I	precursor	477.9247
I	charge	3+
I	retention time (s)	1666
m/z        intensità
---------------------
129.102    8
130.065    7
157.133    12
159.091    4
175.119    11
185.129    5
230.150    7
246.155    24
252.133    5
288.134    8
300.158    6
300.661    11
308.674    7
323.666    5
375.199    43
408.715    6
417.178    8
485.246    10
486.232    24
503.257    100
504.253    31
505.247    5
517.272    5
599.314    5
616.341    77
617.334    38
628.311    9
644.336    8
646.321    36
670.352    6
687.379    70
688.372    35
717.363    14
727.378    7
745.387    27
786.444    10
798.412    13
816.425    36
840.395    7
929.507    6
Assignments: {"internal AL-CO": 157.133, "W immonium": 159.091, "y1+": 175.119, "internal AL": 185.129, "b2+": 230.150, "y2+": 246.155, "y4++": 252.133, "internal TW": 288.134, "y5-NH3++": 300.158, "y5++": 308.674, "b5++": 323.666, "y3+": 375.199, "b7++": 408.715, "internal TWQ[+0.9840]": 417.178, "y4-H2O+": 485.246, "y4-NH3+": 486.232, "y4+": 503.257, "b4+": 517.272, "y5-NH3+": 599.314, "y5+": 616.341, "b5-H2O+": 628.311, "b5+": 646.321, "y6-NH3+": 670.352, "y6+": 687.379, "b6-H2O+": 727.378, "b6+": 745.387, "y7+": 786.444, "b7-H2O+": 798.412, "b7+": 816.425, "b8+": 929.507}
Possible identities:
- TKTWQ[+0.9840]VALQEAR (confidence 0.98)
Precursor error: +0.3 ppm; Share of listed intensity explained: 79%; Taxon: Ferrimicrobium acidiphilum; Order not fixed by the main ion series: T1-K2, T3-W4

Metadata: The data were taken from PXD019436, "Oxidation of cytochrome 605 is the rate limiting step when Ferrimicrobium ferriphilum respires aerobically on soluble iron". Sample from Ferrimicrobium acidiphilum DSM 19497. Conditions of this sample: strain: DSM 19497; material: cells. Proteolysis: trypsin. Mass spectrometer: Orbitrap Fusion. Fragmentation method: HCD.